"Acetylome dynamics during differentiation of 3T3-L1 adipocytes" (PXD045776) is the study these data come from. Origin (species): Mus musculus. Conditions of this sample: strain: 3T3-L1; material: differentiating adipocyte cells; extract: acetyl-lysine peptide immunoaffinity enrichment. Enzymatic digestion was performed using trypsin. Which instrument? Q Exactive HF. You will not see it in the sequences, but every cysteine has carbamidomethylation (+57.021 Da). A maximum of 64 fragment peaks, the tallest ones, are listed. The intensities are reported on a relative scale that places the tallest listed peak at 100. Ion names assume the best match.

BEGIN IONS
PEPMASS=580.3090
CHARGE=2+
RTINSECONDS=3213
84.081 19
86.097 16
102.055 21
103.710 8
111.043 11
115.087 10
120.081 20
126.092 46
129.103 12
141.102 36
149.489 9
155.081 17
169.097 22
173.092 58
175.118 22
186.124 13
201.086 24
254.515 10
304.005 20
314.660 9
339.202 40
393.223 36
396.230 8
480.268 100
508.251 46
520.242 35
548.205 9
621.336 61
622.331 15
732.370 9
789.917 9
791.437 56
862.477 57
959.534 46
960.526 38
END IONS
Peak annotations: 175.12 is y1; 393.22 is y3; 508.25 is y4; 621.34 is y5; 791.44 is y6; 396.23 is y6^2; 862.48 is y7; 959.53 is y8; 480.27 is y8^2; 201.09 is b2; 173.09 is a2; 141.10 is internal PA-28; 169.10 is internal PA; 339.20 is internal PAK[Acetyl]; 86.10 is imm L/I; 102.06 is imm E; 120.08 is imm F; 126.09 is imm K(ac)-17
Ranking:
#1 AEPAK[Acetyl]IDAFR - 99%
Modifications: acetylation on K5
Bonds covered: 7 of 9
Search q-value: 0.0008
From protein: Phosphoglycerate kinase 1 (Pgk1, P09411)